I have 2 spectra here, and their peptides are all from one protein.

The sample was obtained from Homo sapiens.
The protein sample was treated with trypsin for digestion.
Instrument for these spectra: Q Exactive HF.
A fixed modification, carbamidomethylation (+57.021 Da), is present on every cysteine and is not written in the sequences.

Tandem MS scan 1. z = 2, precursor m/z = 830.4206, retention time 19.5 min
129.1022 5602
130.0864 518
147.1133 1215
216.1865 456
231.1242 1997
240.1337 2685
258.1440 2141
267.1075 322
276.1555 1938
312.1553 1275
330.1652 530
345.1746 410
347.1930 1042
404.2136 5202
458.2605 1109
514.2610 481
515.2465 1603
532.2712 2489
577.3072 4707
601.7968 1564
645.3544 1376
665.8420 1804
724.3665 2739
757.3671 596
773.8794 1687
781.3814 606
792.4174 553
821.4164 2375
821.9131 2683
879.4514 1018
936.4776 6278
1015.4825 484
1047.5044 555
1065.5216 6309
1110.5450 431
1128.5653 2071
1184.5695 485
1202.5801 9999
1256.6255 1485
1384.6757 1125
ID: LSEKHEGSFIQGAEK
Estimated confidence: secure, 99%
Ion assignments: 129.1022 [y1-H2O] | 130.0864 [y1-NH3] | 147.1133 [y1] | 258.1440 [y2-H2O] | 267.1075 [int. HE] | 276.1555 [y2] | 312.1553 [b3-H2O] | 330.1652 [b3] | 345.1746 [int. SEK] | 347.1930 [y3] | 404.2136 [y4] | 458.2605 [b4] | 514.2610 [y5-H2O] | 515.2465 [y5-NH3] | 532.2712 [y5] | 577.3072 [b5-H2O] | 601.7968 [y11++] | 645.3544 [y6] | 665.8420 [y12++] | 724.3665 [b6] | 757.3671 [b14++] | 773.8794 [y14++] | 781.3814 [b7] | 792.4174 [y7] | 821.4164 [parent-H2O++] | 821.9131 [parent-NH3++] | 879.4514 [y8] | 936.4776 [y9] | 1015.4825 [b9] | 1047.5044 [y10-H2O] | 1065.5216 [y10] | 1110.5450 [b10-H2O] | 1128.5653 [b10] | 1184.5695 [y11-H2O] | 1202.5801 [y11] | 1256.6255 [b11] | 1384.6757 [b13]

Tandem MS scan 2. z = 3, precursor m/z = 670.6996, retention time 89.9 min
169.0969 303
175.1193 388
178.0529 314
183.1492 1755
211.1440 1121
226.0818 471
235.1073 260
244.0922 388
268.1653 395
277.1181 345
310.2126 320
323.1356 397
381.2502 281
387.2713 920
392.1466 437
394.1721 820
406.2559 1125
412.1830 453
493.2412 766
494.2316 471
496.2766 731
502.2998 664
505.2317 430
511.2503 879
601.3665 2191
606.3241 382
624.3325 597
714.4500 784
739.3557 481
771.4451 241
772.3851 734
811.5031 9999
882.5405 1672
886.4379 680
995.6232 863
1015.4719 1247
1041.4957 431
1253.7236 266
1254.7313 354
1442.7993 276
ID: ENPAVIDFELAPIVDLVR
Estimated confidence: secure, 99%
Ion assignments: 169.0969 [int. PA] | 175.1193 [y1] | 183.1492 [int. PI-CO] | 211.1440 [int. PI] | 226.0818 [b2-H2O] | 244.0922 [b2] | 268.1653 [int. PAV] | 277.1181 [int. FE] | 310.2126 [int. PIV] | 323.1356 [b3-H2O] | 381.2502 [int. PAVI] | 387.2713 [y3] | 392.1466 [int. DFE] | 394.1721 [b4-H2O] | 406.2559 [y7++] | 412.1830 [b4] | 493.2412 [b5-H2O] | 496.2766 [int. PAVID] | 502.2998 [y4] | 505.2317 [int. IDFE] | 511.2503 [b5] | 601.3665 [y5] | 606.3241 [b6-H2O] | 624.3325 [b6] | 714.4500 [y6] | 739.3557 [b7] | 811.5031 [y7] | 882.5405 [y8] | 886.4379 [b8] | 995.6232 [y9] | 1015.4719 [b9] | 1253.7236 [y11-H2O] | 1254.7313 [y11-H2O isotope]

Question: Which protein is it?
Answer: Complement component C6 (C6, P13671).

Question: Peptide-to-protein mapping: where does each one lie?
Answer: LSEKHEGSFIQGAEK (425-439), ENPAVIDFELAPIVDLVR (478-495).

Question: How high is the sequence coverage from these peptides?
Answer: Coverage 4% (33/934 residues).